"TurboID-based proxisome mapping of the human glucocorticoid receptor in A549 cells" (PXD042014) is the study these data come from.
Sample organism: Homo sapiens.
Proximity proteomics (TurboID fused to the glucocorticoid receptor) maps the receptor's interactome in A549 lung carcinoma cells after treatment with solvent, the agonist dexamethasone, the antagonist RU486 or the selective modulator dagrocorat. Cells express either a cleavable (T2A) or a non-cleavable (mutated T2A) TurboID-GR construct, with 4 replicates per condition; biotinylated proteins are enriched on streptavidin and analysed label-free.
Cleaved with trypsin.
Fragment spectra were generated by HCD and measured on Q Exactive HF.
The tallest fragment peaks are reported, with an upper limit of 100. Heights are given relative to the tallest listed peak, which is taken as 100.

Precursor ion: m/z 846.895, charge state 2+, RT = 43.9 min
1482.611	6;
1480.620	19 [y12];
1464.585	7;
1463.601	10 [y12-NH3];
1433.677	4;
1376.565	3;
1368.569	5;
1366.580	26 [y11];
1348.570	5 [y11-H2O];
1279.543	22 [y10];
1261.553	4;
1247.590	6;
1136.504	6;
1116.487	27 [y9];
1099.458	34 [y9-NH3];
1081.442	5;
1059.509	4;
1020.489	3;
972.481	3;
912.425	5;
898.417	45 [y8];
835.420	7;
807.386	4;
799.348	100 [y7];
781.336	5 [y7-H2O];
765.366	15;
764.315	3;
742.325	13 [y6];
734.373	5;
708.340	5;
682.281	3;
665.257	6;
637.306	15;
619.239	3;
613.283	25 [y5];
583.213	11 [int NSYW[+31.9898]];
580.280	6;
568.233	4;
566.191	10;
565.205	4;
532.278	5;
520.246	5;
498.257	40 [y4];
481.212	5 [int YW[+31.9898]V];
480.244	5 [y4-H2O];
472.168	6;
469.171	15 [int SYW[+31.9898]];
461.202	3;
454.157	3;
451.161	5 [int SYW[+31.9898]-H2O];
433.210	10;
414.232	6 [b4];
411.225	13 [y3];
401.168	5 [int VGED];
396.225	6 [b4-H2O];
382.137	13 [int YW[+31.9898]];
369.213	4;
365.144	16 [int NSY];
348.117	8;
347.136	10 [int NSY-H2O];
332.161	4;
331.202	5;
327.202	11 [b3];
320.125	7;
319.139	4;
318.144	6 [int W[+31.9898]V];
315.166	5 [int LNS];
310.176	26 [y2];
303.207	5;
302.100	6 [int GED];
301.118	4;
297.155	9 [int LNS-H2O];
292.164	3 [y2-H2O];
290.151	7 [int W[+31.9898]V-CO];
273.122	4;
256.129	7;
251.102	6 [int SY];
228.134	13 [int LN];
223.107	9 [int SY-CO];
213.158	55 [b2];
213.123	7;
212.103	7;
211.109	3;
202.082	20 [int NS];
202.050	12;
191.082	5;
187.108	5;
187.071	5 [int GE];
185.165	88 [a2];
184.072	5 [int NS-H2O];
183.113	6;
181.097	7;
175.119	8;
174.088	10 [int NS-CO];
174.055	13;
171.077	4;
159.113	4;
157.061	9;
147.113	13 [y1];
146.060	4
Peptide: VLNSYW[+31.9898]VGEDSTYK, fairly confident, 90%
Mods: dioxidation on W6
Molecular formula: C76H109N17O27
Theoretical neutral mass: 1691.7679 Da
Intensity explained: 70%
Bonds covered: 12 of 13
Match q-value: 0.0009